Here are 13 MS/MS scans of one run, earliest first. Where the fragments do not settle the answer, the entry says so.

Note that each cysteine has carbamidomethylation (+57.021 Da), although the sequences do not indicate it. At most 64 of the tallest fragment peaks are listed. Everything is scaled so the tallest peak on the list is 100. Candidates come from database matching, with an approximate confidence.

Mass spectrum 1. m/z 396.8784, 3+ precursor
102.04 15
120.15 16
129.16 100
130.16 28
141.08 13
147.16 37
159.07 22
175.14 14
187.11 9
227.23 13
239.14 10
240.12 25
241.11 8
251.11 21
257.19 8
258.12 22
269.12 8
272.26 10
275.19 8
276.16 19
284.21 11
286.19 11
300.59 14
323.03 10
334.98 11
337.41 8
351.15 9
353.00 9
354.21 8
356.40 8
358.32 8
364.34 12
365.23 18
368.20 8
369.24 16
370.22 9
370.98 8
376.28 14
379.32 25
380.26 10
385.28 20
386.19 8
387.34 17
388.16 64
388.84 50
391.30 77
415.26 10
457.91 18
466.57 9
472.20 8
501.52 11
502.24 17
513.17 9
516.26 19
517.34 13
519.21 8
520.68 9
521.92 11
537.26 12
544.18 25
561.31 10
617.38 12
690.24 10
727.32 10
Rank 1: QKEIEEREK
How sure: 90%
Bond coverage: 6 of 8
Ion assignments: 129.16 (b2++ or y1-H2O), 391.30 (precursor-H2O+++), 147.16 (y1), 240.12 (b2-NH3), 379.32 (b6++), 276.16 (y2), 521.92 (b8++ or y8-H2O++), 561.31 (y4), 239.14 (b2-H2O), 690.24 (y5), 257.19 (b2), 368.20 (b3-H2O)

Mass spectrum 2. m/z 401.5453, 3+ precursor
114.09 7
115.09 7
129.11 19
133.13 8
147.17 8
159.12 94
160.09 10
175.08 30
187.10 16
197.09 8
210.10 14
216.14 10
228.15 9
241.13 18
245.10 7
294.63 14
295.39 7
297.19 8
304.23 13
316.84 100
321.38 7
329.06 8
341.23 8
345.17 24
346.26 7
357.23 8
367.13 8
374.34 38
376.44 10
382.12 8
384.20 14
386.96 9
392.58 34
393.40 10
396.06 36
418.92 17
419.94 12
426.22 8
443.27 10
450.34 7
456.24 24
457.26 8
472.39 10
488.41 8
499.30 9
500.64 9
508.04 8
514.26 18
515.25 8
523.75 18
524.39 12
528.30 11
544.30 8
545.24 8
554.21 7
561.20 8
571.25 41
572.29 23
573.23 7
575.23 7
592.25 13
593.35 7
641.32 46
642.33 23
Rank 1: RALDDTARER
How sure: 85%
Next best: none of these (confidence 15%)
Bond coverage: 7 of 9; Organism: Mus musculus
Ion assignments: 316.84 (y5++), 571.25 (b5), 374.34 (y6++), 175.08 (y1), 456.24 (b4), 129.11 (a1), 523.75 (y9++), 210.10 (b2-H2O), 304.23 (y2), 228.15 (b2), 341.23 (b3), 488.41 (y8++), 457.26 (b4 isotope), 450.34 (b8++)

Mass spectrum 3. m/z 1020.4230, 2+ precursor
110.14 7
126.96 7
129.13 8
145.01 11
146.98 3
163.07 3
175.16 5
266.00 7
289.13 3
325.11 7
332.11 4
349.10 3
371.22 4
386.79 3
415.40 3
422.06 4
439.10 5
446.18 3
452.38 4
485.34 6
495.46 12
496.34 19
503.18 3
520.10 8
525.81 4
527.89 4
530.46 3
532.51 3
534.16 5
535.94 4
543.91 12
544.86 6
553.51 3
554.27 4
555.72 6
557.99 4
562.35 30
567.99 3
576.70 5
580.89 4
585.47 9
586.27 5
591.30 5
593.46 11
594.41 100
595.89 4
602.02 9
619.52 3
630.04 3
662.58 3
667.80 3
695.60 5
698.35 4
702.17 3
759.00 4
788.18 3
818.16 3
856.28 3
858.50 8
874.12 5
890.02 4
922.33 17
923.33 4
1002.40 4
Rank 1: unknown

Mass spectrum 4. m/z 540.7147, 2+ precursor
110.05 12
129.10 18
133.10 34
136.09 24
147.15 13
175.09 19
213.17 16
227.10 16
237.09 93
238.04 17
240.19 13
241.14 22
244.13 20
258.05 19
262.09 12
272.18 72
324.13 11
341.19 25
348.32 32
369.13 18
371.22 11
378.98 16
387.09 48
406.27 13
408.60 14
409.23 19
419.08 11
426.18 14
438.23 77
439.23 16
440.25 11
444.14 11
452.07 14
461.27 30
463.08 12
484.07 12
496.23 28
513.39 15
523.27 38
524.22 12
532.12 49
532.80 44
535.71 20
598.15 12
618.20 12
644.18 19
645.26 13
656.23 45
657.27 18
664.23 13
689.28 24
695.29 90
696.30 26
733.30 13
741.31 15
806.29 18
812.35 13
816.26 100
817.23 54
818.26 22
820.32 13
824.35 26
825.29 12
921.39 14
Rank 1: TYCCGTYR
How sure: 80%
Next best: none of these (confidence 20%)
Ion assignments: 816.26 (y6), 237.09 (a2), 817.23 (y6 isotope), 532.12 (precursor-H2O++), 656.23 (y5), 496.23 (y4), 136.09 (Y immonium), 175.09 (y1), 657.27 (y5 isotope), 408.60 (y6++)

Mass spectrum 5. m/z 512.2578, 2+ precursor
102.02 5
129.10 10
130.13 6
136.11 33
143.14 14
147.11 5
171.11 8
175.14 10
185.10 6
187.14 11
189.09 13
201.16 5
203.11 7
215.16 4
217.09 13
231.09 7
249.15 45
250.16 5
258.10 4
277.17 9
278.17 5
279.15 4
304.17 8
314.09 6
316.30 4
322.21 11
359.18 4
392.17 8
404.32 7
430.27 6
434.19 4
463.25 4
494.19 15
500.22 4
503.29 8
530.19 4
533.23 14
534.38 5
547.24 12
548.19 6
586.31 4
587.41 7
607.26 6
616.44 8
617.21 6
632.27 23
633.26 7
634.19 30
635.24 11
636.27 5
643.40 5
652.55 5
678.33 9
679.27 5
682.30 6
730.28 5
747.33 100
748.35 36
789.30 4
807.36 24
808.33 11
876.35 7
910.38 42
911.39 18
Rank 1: IYDVEQTR
How sure: 95%
Bond coverage: 6 of 7; Organism: Mus musculus
Ion assignments: 747.33 (y6), 249.15 (a2), 910.38 (y7), 136.11 (Y immonium), 632.27 (y5), 911.39 (y7 isotope), 533.23 (y4), 175.14 (y1), 277.17 (b2), 503.29 (precursor-H2O++), 392.17 (b3), 404.32 (y3), 633.26 (y5 isotope), 534.38 (y4 isotope), 463.25 (a4)

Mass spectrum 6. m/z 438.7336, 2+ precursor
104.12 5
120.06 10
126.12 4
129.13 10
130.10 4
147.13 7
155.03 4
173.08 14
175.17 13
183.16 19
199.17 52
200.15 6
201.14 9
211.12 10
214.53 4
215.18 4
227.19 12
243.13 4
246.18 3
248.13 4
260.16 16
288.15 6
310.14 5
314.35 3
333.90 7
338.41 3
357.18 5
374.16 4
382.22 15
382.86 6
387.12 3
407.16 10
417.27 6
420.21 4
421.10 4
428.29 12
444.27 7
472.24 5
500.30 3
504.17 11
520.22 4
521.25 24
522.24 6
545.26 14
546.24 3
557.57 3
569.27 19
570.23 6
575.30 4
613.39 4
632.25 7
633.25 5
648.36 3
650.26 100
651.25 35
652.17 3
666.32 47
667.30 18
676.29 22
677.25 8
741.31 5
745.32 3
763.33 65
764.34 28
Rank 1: LSMQELR
How sure: 95%
Bond coverage: 6 of 6; Organism: Mus musculus
Ion assignments: 763.33 (y6), 764.34 (y6 isotope), 676.29 (y5), 183.16 (b2-H2O), 382.22 (y6++), 173.08 (a2), 545.26 (y4), 175.17 (y1), 201.14 (b2), 677.25 (y5 isotope), 417.27 (y3), 288.15 (y2), 104.12 (M immonium), 745.32 (y6-H2O), 546.24 (y4 isotope)

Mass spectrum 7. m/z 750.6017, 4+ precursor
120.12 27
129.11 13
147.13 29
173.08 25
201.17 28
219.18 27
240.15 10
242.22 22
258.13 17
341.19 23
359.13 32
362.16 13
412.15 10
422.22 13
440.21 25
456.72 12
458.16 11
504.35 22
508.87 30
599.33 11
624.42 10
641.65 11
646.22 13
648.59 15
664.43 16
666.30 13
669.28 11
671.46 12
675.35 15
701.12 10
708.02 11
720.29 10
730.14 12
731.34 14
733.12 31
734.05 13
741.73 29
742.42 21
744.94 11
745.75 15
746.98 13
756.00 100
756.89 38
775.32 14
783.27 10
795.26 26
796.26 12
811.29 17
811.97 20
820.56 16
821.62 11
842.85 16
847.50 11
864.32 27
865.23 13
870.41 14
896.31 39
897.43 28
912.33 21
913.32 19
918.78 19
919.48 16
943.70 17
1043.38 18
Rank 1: VFDVNDKVENSLEPADDTVHESAEPSR
How sure: 90%
Bond coverage: 7 of 26; Organism: Mus musculus
Ion assignments: 756.00 (y14++), 359.13 (y3), 219.18 (a2), 120.12 (F immonium), 341.19 (y3-H2O), 912.33 (y8), 820.56 (y15++ or b15-H2O++), 775.32 (y7), 362.16 (b3), 646.22 (y6), 624.42 (b11++)

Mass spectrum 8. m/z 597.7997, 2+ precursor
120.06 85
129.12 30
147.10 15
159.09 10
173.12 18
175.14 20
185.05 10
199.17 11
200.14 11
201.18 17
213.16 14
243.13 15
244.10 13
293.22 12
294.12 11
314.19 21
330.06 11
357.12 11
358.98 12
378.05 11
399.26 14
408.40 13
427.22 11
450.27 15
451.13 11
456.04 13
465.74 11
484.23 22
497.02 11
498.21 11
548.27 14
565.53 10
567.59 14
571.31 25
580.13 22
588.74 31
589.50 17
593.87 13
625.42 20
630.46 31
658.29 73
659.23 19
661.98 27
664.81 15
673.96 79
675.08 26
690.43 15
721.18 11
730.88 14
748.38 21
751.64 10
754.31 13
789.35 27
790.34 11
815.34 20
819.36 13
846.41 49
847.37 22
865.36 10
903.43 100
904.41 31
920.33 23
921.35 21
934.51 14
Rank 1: SGFGGMSSPVIR
How sure: 95%
Bond coverage: 7 of 11; Organism: Mus musculus
Ion assignments: 903.43 (y9), 120.06 (F immonium), 658.29 (y6), 846.41 (y8), 904.41 (y9 isotope), 588.74 (precursor-H2O++), 789.35 (y7), 571.31 (y5), 847.37 (y8 isotope), 484.23 (y4), 175.14 (y1), 659.23 (y6 isotope), 378.05 (a5), 790.34 (y7 isotope)

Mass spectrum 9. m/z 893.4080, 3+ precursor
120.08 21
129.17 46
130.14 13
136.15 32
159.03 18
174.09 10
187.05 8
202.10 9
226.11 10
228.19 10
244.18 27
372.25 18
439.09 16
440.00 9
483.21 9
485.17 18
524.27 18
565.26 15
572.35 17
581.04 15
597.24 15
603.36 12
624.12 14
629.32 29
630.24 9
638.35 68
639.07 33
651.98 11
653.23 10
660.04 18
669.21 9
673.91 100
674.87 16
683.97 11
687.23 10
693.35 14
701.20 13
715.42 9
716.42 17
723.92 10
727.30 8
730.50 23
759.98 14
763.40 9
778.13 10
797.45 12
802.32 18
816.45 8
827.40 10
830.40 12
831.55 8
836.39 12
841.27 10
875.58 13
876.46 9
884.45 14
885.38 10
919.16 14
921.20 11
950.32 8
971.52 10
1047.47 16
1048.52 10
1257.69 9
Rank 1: unassigned

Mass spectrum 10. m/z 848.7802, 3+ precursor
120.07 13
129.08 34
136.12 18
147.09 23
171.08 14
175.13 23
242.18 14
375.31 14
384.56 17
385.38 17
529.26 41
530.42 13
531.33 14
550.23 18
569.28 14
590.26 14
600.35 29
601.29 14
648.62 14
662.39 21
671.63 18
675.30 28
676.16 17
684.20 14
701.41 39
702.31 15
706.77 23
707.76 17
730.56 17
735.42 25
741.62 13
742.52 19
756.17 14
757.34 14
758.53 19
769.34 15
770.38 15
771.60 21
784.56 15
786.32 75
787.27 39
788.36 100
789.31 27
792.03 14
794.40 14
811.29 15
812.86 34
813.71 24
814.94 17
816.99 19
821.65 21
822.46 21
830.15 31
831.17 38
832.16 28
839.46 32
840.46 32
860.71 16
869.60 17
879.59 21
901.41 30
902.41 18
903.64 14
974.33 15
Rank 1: no confident match

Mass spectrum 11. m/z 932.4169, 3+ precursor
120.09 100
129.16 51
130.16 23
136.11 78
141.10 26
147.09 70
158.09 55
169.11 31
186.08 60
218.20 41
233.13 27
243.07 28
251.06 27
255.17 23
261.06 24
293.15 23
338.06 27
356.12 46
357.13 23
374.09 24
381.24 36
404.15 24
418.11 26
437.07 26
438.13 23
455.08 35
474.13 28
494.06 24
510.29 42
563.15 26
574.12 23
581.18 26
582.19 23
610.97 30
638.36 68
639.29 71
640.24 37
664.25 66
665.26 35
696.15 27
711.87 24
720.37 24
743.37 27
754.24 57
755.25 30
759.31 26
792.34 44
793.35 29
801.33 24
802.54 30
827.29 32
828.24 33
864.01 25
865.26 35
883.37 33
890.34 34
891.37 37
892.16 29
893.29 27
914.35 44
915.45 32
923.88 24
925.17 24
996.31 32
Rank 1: no peptide assigned

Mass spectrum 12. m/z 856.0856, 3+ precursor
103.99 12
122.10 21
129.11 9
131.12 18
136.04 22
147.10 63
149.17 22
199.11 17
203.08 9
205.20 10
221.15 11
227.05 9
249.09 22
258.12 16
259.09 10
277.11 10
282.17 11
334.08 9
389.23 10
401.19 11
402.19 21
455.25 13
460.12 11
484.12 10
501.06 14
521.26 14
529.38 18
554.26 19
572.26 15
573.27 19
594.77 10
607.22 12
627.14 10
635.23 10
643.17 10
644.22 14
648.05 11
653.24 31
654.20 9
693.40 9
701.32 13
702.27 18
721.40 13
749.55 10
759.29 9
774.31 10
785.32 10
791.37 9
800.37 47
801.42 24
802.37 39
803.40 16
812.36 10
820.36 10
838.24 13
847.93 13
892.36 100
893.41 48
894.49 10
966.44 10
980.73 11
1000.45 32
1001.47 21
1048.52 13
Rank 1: VPAGSAAVFPCMASGYPTPAITWSK
How sure: 90%
Bond coverage: 9 of 24; Organism: Mus musculus
Ion assignments: 147.10 (y1), 800.37 (b9), 802.37 (y7), 1000.45 (y9), 653.24 (b8), 801.42 (b9 isotope), 136.04 (Y immonium), 1001.47 (y9 isotope), 554.26 (b7), 702.27 (b15++), 803.40 (y7 isotope), 521.26 (y4), 455.25 (a6), 103.99 (M immonium), 594.77 (b12++), 785.32 (y7-NH3), 693.40 (b15-H2O++)

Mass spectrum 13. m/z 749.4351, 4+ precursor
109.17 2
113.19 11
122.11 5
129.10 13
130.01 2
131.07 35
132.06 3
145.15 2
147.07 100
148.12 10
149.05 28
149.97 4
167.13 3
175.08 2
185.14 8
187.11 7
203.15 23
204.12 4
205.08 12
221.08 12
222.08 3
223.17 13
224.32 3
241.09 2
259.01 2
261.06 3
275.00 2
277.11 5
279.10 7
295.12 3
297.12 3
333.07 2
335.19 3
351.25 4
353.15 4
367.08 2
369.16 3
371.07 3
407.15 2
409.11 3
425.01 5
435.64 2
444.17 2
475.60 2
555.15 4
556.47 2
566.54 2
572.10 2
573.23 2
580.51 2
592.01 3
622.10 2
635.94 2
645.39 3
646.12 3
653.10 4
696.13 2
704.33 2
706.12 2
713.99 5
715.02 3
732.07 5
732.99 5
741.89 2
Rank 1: no peptide assigned

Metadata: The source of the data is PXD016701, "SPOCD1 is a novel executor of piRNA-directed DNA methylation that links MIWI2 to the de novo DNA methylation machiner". Biological source: Mus musculus. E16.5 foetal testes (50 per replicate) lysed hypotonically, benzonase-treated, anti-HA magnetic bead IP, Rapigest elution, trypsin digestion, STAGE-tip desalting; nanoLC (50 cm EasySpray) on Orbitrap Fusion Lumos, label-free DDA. Sample details: material: foetal testis; time: embryonic day 16.5; genotype: Spocd1 HA-tagged (Spocd1HA/+); treatment: benzonase; extract: anti-HA immunoprecipitation. Proteolysis: trypsin. Instrument: Orbitrap Fusion Lumos; fragmentation: HCD. Fragment tolerance: 0.5 m/z.